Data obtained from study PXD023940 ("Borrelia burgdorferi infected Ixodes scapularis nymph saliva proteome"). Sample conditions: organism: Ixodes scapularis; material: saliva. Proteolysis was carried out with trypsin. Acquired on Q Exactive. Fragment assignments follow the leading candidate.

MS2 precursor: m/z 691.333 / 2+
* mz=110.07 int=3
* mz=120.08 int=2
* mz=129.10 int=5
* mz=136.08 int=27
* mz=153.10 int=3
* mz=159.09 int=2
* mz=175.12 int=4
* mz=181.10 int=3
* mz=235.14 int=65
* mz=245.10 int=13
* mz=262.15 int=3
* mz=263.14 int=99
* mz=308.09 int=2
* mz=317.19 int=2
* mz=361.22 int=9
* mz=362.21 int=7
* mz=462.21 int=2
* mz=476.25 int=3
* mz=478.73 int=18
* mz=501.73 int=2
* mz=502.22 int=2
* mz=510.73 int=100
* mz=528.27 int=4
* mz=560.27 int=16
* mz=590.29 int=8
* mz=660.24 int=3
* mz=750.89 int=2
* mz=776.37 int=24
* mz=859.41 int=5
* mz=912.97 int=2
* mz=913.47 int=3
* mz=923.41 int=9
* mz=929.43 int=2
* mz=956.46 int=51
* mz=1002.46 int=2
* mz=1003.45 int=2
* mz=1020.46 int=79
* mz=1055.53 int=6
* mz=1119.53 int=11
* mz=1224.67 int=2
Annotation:
m/z 175.12: y1
m/z 262.15: y2
m/z 361.22: y3
m/z 476.25: y4
m/z 590.29: y5
m/z 776.37: y6
m/z 923.41: y7
m/z 462.21: y7++
m/z 1020.46: y8
m/z 510.73: y8++
m/z 1119.53: y9
m/z 560.27: y9++
m/z 263.14: b2
m/z 362.21: b3
m/z 859.41: y7-CH4SO
m/z 956.46: y8-CH4SO
m/z 1002.46: y8-H2O
m/z 478.73: y8-CH4SO++
m/z 501.73: y8-H2O++
m/z 502.22: y8-NH3++
m/z 1055.53: y9-CH4SO
m/z 528.27: y9-CH4SO++
m/z 235.14: a2
m/z 245.10: internal-PM[Oxidation]
m/z 660.24: internal-PM[Oxidation]WND
m/z 136.08: imm. Y
m/z 159.09: imm. W
Top candidate: YVVPM[Oxidation]WNDVSR, probability 99%
Modified residues: oxidation on M5 | Formula: C62H92N16O18S | Intensity explained: 94% | Backbone bonds with an ion: 9 of 10 | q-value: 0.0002 | Neutral mass: 1380.651 Da | Residues the ladder does not order: Y1-V2